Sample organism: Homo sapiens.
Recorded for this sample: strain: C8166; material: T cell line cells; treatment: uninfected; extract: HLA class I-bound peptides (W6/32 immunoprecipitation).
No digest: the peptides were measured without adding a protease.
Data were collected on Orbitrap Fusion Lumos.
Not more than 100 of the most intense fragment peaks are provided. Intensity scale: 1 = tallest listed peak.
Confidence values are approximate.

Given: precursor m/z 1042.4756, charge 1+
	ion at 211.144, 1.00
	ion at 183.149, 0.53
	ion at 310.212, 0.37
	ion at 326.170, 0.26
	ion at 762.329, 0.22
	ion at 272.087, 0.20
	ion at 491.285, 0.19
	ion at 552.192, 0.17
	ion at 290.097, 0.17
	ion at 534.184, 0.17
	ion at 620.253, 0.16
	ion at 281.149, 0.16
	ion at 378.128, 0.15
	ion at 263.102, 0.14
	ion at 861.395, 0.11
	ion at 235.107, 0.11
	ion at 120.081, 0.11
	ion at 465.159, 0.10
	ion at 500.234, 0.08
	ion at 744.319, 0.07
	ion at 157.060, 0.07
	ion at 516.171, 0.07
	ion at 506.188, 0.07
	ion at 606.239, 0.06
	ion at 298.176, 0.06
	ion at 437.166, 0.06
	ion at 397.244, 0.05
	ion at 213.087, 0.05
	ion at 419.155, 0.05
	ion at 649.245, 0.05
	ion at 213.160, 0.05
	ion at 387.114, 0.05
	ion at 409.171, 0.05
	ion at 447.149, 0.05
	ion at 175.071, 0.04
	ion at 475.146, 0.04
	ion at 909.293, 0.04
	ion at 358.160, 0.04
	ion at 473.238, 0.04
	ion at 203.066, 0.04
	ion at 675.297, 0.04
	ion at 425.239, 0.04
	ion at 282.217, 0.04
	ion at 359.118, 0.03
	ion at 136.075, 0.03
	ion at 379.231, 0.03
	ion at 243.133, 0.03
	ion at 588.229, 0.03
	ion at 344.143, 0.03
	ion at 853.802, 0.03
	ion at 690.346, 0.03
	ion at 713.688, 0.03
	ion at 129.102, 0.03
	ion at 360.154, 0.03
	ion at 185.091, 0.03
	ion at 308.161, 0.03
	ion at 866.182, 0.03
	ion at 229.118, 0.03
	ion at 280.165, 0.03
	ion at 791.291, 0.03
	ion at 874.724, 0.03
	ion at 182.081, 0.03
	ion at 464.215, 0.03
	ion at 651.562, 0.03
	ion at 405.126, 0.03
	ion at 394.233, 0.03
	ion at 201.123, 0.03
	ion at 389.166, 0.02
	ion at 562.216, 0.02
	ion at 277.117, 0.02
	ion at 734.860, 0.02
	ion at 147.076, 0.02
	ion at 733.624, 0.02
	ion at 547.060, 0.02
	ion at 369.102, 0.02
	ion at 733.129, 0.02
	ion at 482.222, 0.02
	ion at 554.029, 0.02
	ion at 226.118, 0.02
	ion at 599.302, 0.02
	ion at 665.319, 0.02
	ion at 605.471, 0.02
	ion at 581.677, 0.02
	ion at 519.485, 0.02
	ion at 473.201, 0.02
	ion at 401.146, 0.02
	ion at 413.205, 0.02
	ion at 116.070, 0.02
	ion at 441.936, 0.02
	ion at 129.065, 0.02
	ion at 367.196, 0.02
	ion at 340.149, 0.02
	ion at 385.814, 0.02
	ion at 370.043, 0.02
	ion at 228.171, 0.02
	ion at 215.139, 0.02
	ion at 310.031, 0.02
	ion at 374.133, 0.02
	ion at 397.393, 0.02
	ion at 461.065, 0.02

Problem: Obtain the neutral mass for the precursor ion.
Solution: It comes to 1041.468 Da, via (m/z − 1.00728) × 1.

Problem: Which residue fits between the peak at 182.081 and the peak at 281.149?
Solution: The residue mass of valine (V) is 99.068, which matches the gap of 99.068.

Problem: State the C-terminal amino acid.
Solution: It is tyrosine (Y).

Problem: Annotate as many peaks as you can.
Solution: Imm-F = 120.081; Imm-Y = 136.075; a2 = 147.076; b2 = 175.071; y1 = 182.081; y2 = 281.149; b3 = 290.097; int. PLV = 310.212; int. DPL = 326.170; int. FDP = 360.154; int. DFD = 378.128; y3 = 394.233; a4 = 409.171; b4-18 = 419.155; int. DPLV = 425.239; b4 = 437.166; int. SDFD = 465.159; int. FDPL = 473.238; y4 = 491.285; b5-18 = 534.184; b5 = 552.192; b6 = 649.245; b7-18 = 744.319; b7 = 762.329; b8 = 861.395

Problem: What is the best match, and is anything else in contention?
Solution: SSDFDPLVY, almost certain, 99%